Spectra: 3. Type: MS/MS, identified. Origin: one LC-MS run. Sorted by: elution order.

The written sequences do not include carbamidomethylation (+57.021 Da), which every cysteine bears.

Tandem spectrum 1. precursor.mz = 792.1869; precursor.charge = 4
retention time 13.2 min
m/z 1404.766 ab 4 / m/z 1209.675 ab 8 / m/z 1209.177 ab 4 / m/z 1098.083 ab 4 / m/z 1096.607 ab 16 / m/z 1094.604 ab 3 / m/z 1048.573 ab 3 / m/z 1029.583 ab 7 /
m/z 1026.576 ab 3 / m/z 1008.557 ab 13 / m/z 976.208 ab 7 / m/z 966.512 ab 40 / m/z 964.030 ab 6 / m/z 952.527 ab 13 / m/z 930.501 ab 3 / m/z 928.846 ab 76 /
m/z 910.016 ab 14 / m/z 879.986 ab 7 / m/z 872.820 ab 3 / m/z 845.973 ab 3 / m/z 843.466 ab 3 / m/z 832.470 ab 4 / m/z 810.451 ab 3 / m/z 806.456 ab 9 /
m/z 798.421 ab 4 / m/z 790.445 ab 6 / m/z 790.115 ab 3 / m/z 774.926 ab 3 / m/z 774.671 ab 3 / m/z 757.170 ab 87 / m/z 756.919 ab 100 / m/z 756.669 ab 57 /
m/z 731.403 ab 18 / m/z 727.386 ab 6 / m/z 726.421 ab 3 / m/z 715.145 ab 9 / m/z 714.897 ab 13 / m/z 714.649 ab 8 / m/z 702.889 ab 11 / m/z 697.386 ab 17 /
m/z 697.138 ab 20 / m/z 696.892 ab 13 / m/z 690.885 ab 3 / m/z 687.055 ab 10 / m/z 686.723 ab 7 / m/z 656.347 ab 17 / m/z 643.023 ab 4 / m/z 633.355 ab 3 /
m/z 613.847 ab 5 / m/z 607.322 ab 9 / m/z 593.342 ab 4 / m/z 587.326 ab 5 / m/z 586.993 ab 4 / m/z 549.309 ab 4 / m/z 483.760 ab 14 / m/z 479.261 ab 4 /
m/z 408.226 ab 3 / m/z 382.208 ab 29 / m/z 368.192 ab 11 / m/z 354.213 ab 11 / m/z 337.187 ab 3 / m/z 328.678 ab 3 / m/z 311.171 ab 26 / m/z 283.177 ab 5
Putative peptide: AAPAAPAAQPKPPAPAPEKPAAAKPAAAPAQAGGR
Match confidence: 0.90
Also possible: n/a
Modifications: none | Measured neutral mass: 3164.718 Da
Peak identities:
m/z 1404.766 ab 4 annotation y16 / m/z 1209.675 ab 8 annotation y26 2+ 13C / m/z 1209.177 ab 4 annotation y26 2+ / m/z 1098.083 ab 4 annotation none / m/z 1096.607 ab 16 annotation y24 2+ / m/z 1094.604 ab 3 annotation y12 / m/z 1048.573 ab 3 annotation none / m/z 1029.583 ab 7 annotation none /
m/z 1026.576 ab 3 annotation none / m/z 1008.557 ab 13 annotation y33 3+ / m/z 976.208 ab 7 annotation y32 3+ / m/z 966.512 ab 40 annotation y11 / m/z 964.030 ab 6 annotation y21 2+ / m/z 952.527 ab 13 annotation y31 3+ / m/z 930.501 ab 3 annotation none / m/z 928.846 ab 76 annotation y30 3+ /
m/z 910.016 ab 14 annotation none / m/z 879.986 ab 7 annotation y19 2+ / m/z 872.820 ab 3 annotation y28 3+ / m/z 845.973 ab 3 annotation none / m/z 843.466 ab 3 annotation none / m/z 832.470 ab 4 annotation none / m/z 810.451 ab 3 annotation none / m/z 806.456 ab 9 annotation y26 3+ /
m/z 798.421 ab 4 annotation y9 / m/z 790.445 ab 6 annotation b26 3+ 13C / m/z 790.115 ab 3 annotation b26 3+ / m/z 774.926 ab 3 annotation none / m/z 774.671 ab 3 annotation none / m/z 757.170 ab 87 annotation y33 4+ 13C2 / m/z 756.919 ab 100 annotation y33 4+ 13C / m/z 756.669 ab 57 annotation y33 4+ /
m/z 731.403 ab 18 annotation y24 3+ / m/z 727.386 ab 6 annotation y8 / m/z 726.421 ab 3 annotation none / m/z 715.145 ab 9 annotation none / m/z 714.897 ab 13 annotation none / m/z 714.649 ab 8 annotation none / m/z 702.889 ab 11 annotation y16 2+ / m/z 697.386 ab 17 annotation none /
m/z 697.138 ab 20 annotation none / m/z 696.892 ab 13 annotation none / m/z 690.885 ab 3 annotation none / m/z 687.055 ab 10 annotation none / m/z 686.723 ab 7 annotation none / m/z 656.347 ab 17 annotation y7 / m/z 643.023 ab 4 annotation y21 3+ / m/z 633.355 ab 3 annotation none /
m/z 613.847 ab 5 annotation none / m/z 607.322 ab 9 annotation none / m/z 593.342 ab 4 annotation int(PAAQPK) / m/z 587.326 ab 5 annotation y19 3+ 13C / m/z 586.993 ab 4 annotation y19 3+ / m/z 549.309 ab 4 annotation none / m/z 483.760 ab 14 annotation y11 2+ / m/z 479.261 ab 4 annotation b6 /
m/z 408.226 ab 3 annotation int(PAAPA) / m/z 382.208 ab 29 annotation b5 / m/z 368.192 ab 11 annotation int(PAAQ) / m/z 354.213 ab 11 annotation a5 / m/z 337.187 ab 3 annotation int(PAAP) / m/z 328.678 ab 3 annotation y7 2+ / m/z 311.171 ab 26 annotation b4 / m/z 283.177 ab 5 annotation a4

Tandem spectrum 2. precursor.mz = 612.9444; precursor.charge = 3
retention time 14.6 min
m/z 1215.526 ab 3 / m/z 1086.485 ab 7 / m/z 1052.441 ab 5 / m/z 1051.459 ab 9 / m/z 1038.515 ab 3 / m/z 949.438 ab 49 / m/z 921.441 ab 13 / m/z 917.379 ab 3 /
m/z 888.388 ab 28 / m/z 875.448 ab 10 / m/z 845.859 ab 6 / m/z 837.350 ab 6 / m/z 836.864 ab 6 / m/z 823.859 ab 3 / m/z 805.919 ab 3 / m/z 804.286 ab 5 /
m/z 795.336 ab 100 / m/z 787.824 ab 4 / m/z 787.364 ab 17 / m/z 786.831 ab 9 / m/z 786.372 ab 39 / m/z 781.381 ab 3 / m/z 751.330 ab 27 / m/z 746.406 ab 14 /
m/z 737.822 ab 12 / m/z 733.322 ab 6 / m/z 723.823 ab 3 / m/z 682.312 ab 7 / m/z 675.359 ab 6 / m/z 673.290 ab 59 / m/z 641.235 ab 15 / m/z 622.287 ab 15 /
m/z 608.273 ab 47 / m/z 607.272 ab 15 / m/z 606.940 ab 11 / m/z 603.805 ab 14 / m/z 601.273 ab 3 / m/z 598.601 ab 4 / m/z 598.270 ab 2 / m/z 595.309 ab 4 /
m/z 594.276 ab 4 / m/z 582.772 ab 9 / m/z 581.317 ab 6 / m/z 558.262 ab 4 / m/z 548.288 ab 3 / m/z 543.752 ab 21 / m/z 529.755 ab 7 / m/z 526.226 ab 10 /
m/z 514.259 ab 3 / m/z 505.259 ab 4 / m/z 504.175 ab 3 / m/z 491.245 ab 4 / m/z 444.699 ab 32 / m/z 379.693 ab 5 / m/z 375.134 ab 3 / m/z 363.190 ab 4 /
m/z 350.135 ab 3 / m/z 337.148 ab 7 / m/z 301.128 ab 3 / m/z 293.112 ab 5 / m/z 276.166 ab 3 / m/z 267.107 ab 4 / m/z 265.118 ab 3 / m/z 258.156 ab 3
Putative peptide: TREGNDLYHEMQDTK
Match confidence: 0.99
Also possible: n/a
Modifications: none | Measured neutral mass: 1835.811 Da
Peak identities:
m/z 1215.526 ab 3 annotation none / m/z 1086.485 ab 7 annotation none / m/z 1052.441 ab 5 annotation none / m/z 1051.459 ab 9 annotation y8 / m/z 1038.515 ab 3 annotation none / m/z 949.438 ab 49 annotation b8 / m/z 921.441 ab 13 annotation a8 / m/z 917.379 ab 3 annotation none /
m/z 888.388 ab 28 annotation y7 / m/z 875.448 ab 10 annotation none / m/z 845.859 ab 6 annotation b14 2+ / m/z 837.350 ab 6 annotation b14-NH3 2+ / m/z 836.864 ab 6 annotation none / m/z 823.859 ab 3 annotation none / m/z 805.919 ab 3 annotation none / m/z 804.286 ab 5 annotation none /
m/z 795.336 ab 100 annotation b13 2+ / m/z 787.824 ab 4 annotation none / m/z 787.364 ab 17 annotation none / m/z 786.831 ab 9 annotation none / m/z 786.372 ab 39 annotation b7 / m/z 781.381 ab 3 annotation none / m/z 751.330 ab 27 annotation y6 / m/z 746.406 ab 14 annotation none /
m/z 737.822 ab 12 annotation b12 2+ / m/z 733.322 ab 6 annotation y6-H2O / m/z 723.823 ab 3 annotation none / m/z 682.312 ab 7 annotation none / m/z 675.359 ab 6 annotation none / m/z 673.290 ab 59 annotation b6 / m/z 641.235 ab 15 annotation none / m/z 622.287 ab 15 annotation y5 /
m/z 608.273 ab 47 annotation b10 2+ / m/z 607.272 ab 15 annotation p-NH3 3+ / m/z 606.940 ab 11 annotation p-H2O 3+ / m/z 603.805 ab 14 annotation none / m/z 601.273 ab 3 annotation none / m/z 598.601 ab 4 annotation none / m/z 598.270 ab 2 annotation none / m/z 595.309 ab 4 annotation none /
m/z 594.276 ab 4 annotation none / m/z 582.772 ab 9 annotation y9 2+ / m/z 581.317 ab 6 annotation none / m/z 558.262 ab 4 annotation b5 / m/z 548.288 ab 3 annotation none / m/z 543.752 ab 21 annotation b9 2+ / m/z 529.755 ab 7 annotation none / m/z 526.226 ab 10 annotation y8 2+ /
m/z 514.259 ab 3 annotation none / m/z 505.259 ab 4 annotation none / m/z 504.175 ab 3 annotation int(EMQD) / m/z 491.245 ab 4 annotation y4 / m/z 444.699 ab 32 annotation y7 2+ / m/z 379.693 ab 5 annotation none / m/z 375.134 ab 3 annotation int(MQD) / m/z 363.190 ab 4 annotation y3 /
m/z 350.135 ab 3 annotation none / m/z 337.148 ab 7 annotation b6 2+ / m/z 301.128 ab 3 annotation int(YH) / m/z 293.112 ab 5 annotation none / m/z 276.166 ab 3 annotation none / m/z 267.107 ab 4 annotation int(HE) / m/z 265.118 ab 3 annotation none / m/z 258.156 ab 3 annotation b2
Probably mixed in: DAYEAAVTDAAK, charge 2, m/z 612.79; its peaks: 350.135 (b3), 505.259 (y5), 746.406 (y8), 875.448 (y9), 1038.515 (y10)

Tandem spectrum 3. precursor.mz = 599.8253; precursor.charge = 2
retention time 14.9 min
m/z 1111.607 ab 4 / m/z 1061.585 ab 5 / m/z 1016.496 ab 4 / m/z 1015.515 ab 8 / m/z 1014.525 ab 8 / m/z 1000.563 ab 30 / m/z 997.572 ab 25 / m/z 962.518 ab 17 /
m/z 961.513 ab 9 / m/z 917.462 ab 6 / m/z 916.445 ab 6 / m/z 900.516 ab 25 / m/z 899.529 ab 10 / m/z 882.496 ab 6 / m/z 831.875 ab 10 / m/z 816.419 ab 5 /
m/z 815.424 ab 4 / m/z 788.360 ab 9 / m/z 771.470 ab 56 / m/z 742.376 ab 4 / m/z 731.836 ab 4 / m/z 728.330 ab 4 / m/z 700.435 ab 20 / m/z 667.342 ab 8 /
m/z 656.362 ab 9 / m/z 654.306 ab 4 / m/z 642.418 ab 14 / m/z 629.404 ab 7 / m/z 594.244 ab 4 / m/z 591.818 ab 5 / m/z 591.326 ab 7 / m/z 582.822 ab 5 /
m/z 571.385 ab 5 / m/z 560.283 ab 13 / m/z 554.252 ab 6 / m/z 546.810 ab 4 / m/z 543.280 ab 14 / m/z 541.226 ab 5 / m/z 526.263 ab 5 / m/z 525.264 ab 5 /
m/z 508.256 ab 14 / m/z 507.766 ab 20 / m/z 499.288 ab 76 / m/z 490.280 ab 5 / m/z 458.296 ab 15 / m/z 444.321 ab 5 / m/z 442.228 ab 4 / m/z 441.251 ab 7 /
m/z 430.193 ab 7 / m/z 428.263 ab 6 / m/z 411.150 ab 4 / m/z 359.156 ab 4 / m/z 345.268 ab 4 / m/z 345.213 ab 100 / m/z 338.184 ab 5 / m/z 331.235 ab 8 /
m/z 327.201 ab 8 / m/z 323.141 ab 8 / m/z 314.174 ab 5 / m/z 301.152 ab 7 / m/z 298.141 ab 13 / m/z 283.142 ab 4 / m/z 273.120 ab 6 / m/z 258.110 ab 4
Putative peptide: SNPEAANALIAK
Match confidence: 0.99
Also possible: n/a
Modifications: none | Measured neutral mass: 1197.636 Da
Peak identities:
m/z 1111.607 ab 4 annotation y11 / m/z 1061.585 ab 5 annotation none / m/z 1016.496 ab 4 annotation none / m/z 1015.515 ab 8 annotation none / m/z 1014.525 ab 8 annotation none / m/z 1000.563 ab 30 annotation none / m/z 997.572 ab 25 annotation y10 / m/z 962.518 ab 17 annotation none /
m/z 961.513 ab 9 annotation none / m/z 917.462 ab 6 annotation none / m/z 916.445 ab 6 annotation none / m/z 900.516 ab 25 annotation y9 / m/z 899.529 ab 10 annotation none / m/z 882.496 ab 6 annotation y9-H2O / m/z 831.875 ab 10 annotation none / m/z 816.419 ab 5 annotation none /
m/z 815.424 ab 4 annotation none / m/z 788.360 ab 9 annotation none / m/z 771.470 ab 56 annotation y8 / m/z 742.376 ab 4 annotation none / m/z 731.836 ab 4 annotation none / m/z 728.330 ab 4 annotation none / m/z 700.435 ab 20 annotation y7 / m/z 667.342 ab 8 annotation none /
m/z 656.362 ab 9 annotation none / m/z 654.306 ab 4 annotation none / m/z 642.418 ab 14 annotation none / m/z 629.404 ab 7 annotation y6 / m/z 594.244 ab 4 annotation none / m/z 591.818 ab 5 annotation none / m/z 591.326 ab 7 annotation none / m/z 582.822 ab 5 annotation none /
m/z 571.385 ab 5 annotation none / m/z 560.283 ab 13 annotation none / m/z 554.252 ab 6 annotation none / m/z 546.810 ab 4 annotation none / m/z 543.280 ab 14 annotation none / m/z 541.226 ab 5 annotation none / m/z 526.263 ab 5 annotation none / m/z 525.264 ab 5 annotation none /
m/z 508.256 ab 14 annotation none / m/z 507.766 ab 20 annotation none / m/z 499.288 ab 76 annotation y10 2+ / m/z 490.280 ab 5 annotation y10-H2O 2+ / m/z 458.296 ab 15 annotation none / m/z 444.321 ab 5 annotation y4 / m/z 442.228 ab 4 annotation none / m/z 441.251 ab 7 annotation none /
m/z 430.193 ab 7 annotation none / m/z 428.263 ab 6 annotation none / m/z 411.150 ab 4 annotation b4-NH3 / m/z 359.156 ab 4 annotation none / m/z 345.268 ab 4 annotation none / m/z 345.213 ab 100 annotation none / m/z 338.184 ab 5 annotation none / m/z 331.235 ab 8 annotation y3 /
m/z 327.201 ab 8 annotation none / m/z 323.141 ab 8 annotation none / m/z 314.174 ab 5 annotation none / m/z 301.152 ab 7 annotation none / m/z 298.141 ab 13 annotation int(PEA) / m/z 283.142 ab 4 annotation none / m/z 273.120 ab 6 annotation none / m/z 258.110 ab 4 annotation none
Probably mixed in: AQTQEALIPTK, charge 2, m/z 600.34; its peaks: 301.152 (b3), 345.213 (y3), 458.296 (y4), 571.385 (y5), 642.418 (y6), 742.376 (b7), 1000.563 (y9)

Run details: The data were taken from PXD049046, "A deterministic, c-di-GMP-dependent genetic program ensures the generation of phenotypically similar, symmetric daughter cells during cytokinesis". The sample is from Myxococcus xanthus. Conditions of this sample: material: cells; treatment: biotin 100 µM and cephalexin 35 µg/ml; time: 4 h; medium: 1% CTT liquid medium; extract: streptavidin enrichment of biotinylated proteins, on-bead tryptic digest. Digestion enzyme: trypsin. Precursors were fragmented using HCD; instrument: Orbitrap Exploris 480.